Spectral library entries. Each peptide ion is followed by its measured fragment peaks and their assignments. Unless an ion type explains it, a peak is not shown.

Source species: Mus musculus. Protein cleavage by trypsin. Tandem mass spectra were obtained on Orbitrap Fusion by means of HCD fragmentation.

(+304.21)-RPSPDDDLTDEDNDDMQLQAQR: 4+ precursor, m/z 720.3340
544.273,100 b7++;
708.853,78 b10++;
615.359,48 y5;
1002.936,45 b15++;
374.216,43 y3;
830.887,36 b12++;
743.419,35 y6;
502.275,34 y4;
600.815,32 b8++;
642.334,25 b9-H2O++;
651.338,25 b9++;
175.119,22 y1;
773.375,22 b11++;
994.425,21 b15-NH3++;
874.460,20 y7;
429.245,19 b5++;
486.759,15 b6++;
303.178,15 y2;
104.053,14 immonium M;
726.392,13 y6-NH3;
945.422,11 b14++;
485.249,11 y4-NH3;
217.082,10 internal TD;
242.150,10 internal QL
Match probability: 0.99

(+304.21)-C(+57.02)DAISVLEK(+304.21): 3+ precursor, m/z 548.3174
651.311,100 b3;
451.322,95 y1;
833.417,59 b5-H2O;
580.366,55 y2;
580.275,52 b2;
693.449,27 y3;
851.429,19 b5;
305.216,19 whole tag;
764.396,14 b4;
950.499,8 b6
Match probability: 0.99

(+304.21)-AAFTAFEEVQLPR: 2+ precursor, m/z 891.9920
376.253,100 b1;
1407.744,67 y12;
305.216,66 whole tag;
1336.697,54 y11;
255.146,52 y2-NH3;
1189.633,48 y10;
766.448,47 b5;
447.293,44 b2;
368.230,43 y3-NH3;
120.081,40 immonium F;
612.385,35 y5;
175.119,33 y1
Match probability: 0.99

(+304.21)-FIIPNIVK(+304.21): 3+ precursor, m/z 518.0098
565.369,100 b2;
678.453,80 b3;
451.322,76 y1;
550.391,68 y2;
452.285,66 b1;
212.103,59 internal PN;
889.548,19 b5;
537.375,15 a2;
325.188,13 internal IPN;
663.475,13 y3;
424.290,12 a1;
650.458,11 a3;
305.216,10 whole tag;
777.518,9 y4;
184.108,8 internal PN-CO;
874.570,6 y5;
861.551,3 a5;
857.542,2 y5-NH3
Match probability: 0.99

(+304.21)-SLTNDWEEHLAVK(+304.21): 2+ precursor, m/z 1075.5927
835.453,100 b5;
451.322,93 y1;
621.429,69 y3;
550.390,56 y2;
734.511,53 y4;
392.248,50 b1;
305.216,40 whole tag;
1279.618,28 b8;
871.572,27 y5;
110.072,26 immonium H;
1416.680,25 b9;
505.333,25 b2;
1067.089,20 prec-NH3++
Match probability: 0.99